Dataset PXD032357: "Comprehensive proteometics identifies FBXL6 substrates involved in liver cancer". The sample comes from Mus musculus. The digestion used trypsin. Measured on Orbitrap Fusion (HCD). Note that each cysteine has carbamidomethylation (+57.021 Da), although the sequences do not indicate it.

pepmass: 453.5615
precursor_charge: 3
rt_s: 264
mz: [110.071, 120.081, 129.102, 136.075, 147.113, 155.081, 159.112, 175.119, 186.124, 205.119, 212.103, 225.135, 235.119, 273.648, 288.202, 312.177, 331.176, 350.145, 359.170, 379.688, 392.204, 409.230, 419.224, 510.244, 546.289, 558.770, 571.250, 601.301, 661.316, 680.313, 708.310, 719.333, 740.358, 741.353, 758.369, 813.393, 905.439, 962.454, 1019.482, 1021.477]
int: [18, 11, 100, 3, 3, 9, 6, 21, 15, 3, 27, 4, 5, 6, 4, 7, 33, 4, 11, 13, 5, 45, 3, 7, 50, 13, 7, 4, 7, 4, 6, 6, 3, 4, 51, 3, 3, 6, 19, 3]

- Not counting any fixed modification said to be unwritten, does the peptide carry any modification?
  None.

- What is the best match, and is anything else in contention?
  1. GGKPGGFPDHPHR	99%

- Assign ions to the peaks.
  y6 (758.369), y4 (546.289), y3 (409.230), internal-PGG (212.103), y1 (175.119), y9 (1019.482), Imm-H (110.071), internal-GK (186.124), y6++ (379.688), y10++ (558.770), internal-PGGF (359.170), Imm-F (120.081), internal-PG (155.081), internal-PGGFPD (571.250), y2 (312.177), y9++ (510.244), y5 (661.316), y4++ (273.648), y8 (962.454), y3-NH3 (392.204), internal-HP (235.119), b3-H2O (225.135), internal-PDH (350.145), y6-H2O (740.358), y3++ (205.119), b9 (813.393), y7 (905.439)

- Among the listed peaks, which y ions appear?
  y1, y2, y3, y4, y5, y6, y7, y8, y9 and y10.

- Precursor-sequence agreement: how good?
  The calculated m/z equals 453.5619; accordingly, the error equals -1.0 ppm.

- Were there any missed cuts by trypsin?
  The peptide contains none.